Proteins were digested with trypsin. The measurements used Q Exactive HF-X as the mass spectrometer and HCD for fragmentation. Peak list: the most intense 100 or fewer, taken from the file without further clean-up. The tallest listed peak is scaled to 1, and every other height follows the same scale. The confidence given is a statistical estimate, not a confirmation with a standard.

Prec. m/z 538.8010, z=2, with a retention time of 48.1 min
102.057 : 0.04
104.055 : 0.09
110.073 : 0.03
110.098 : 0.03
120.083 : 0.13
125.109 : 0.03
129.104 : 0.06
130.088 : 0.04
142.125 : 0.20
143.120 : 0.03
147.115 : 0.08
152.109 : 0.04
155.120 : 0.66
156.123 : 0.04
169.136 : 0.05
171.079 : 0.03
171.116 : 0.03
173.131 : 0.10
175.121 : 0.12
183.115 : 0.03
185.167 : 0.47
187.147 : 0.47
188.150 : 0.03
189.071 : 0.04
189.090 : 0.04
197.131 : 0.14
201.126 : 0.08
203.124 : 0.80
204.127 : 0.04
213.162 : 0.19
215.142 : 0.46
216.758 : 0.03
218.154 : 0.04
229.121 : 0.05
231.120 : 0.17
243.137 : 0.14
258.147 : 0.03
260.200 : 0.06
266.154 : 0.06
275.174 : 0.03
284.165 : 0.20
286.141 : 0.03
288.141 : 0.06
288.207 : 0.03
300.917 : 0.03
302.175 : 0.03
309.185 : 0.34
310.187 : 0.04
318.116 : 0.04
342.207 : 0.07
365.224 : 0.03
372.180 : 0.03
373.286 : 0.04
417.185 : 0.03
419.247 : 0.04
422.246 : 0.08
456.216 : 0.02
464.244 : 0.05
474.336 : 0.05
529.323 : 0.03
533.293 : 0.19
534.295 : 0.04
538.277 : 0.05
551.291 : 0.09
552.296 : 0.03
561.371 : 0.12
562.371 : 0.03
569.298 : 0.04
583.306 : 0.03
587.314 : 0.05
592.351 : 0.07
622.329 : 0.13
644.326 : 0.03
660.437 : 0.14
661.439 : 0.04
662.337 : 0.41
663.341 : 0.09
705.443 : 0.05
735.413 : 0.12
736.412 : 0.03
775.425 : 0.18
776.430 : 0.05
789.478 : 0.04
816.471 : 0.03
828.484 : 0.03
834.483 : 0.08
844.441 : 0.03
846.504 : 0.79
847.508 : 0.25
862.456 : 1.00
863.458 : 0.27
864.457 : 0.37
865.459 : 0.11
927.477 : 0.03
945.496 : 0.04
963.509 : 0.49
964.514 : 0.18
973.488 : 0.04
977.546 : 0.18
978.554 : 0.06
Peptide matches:
  ITSIENMIR (0.99)
PTMs: none; Chemical formula: C45H81N13O15S; Monoisotopic mass: 1075.5696 Da; Mass error: +16.6 ppm; Intensity explained: 37%; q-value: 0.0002; Source protein: Transcription elongation factor GreA (greA, A0AAW9KAW1); Measured neutral mass: 1075.587 Da
Fragment matches:
862.456: y7
963.509: y8
187.147: a2
215.142: b2
662.337: y5
863.458: y7 isotope
284.165: b3-18
533.293: y4
775.425: y6
964.514: y8 isotope
197.131: b2-18
175.121: y1
663.341: y5 isotope
104.055: imm(M)
776.430: y6 isotope
534.295: y4 isotope
945.496: y8-18
102.057: imm(E)
419.247: y3
188.150: a2 isotope
288.207: y2
644.326: y5-18
844.441: y7-18
302.175: b3
Another precursor seems to contribute: VMGEVSTLLK, charge 2, m/z 538.81; its peaks: y1 147.115, b2 231.120, y2 260.200, b3 288.141, y3 373.286, b4 417.185, y4 474.336, y5 561.371, y6 660.437, y7 789.478, y8 846.504, y9 977.546